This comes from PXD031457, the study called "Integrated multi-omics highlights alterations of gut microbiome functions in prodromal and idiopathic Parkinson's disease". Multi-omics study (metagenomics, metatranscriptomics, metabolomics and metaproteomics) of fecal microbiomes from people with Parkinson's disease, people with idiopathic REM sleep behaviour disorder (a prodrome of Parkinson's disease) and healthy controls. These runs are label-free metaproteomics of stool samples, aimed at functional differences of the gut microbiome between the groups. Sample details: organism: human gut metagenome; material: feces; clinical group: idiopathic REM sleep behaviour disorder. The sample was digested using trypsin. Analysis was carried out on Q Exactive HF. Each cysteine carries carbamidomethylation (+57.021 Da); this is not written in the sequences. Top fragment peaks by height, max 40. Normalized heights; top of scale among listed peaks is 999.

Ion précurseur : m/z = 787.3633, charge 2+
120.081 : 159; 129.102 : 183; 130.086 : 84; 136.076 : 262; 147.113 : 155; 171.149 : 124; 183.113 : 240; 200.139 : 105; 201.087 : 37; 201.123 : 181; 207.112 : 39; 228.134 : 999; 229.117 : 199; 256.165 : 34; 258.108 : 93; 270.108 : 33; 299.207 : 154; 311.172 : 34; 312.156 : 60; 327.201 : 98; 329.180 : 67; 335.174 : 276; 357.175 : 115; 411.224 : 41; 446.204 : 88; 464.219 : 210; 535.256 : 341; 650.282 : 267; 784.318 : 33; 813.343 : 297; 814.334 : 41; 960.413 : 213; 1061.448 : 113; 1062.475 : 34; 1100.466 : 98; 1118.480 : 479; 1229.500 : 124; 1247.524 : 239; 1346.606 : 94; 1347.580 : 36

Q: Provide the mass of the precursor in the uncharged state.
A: By the relation M = (m/z − 1.00728) × 2, M is 1572.712 Da.

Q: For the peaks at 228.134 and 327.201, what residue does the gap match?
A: A residue mass of 99.068, that of valine (V), matches the observed gap of 99.067.

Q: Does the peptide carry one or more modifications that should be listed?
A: No modification to report.

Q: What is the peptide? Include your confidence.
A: AGVVEGTFYDAEGMK
Assignment confidence: 99%

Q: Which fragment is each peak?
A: immonium F (120.081), y1-H2O (129.102), y1-NH3 (130.086), immonium Y (136.076), y1 (147.113), a3 (200.139), int AE (201.087), int VE-CO (201.123), b3 (228.134), int VE (229.117), int GVV (256.165), int AEG (258.108), a4 (299.207), b4 (327.201), y3 (335.174), y4-H2O (446.204), y4 (464.219), y5 (535.256), y6 (650.282), y7 (813.343), y8 (960.413), y10-H2O (1100.466), y10 (1118.480), y11 (1247.524)

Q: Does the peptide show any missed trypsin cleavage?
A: None.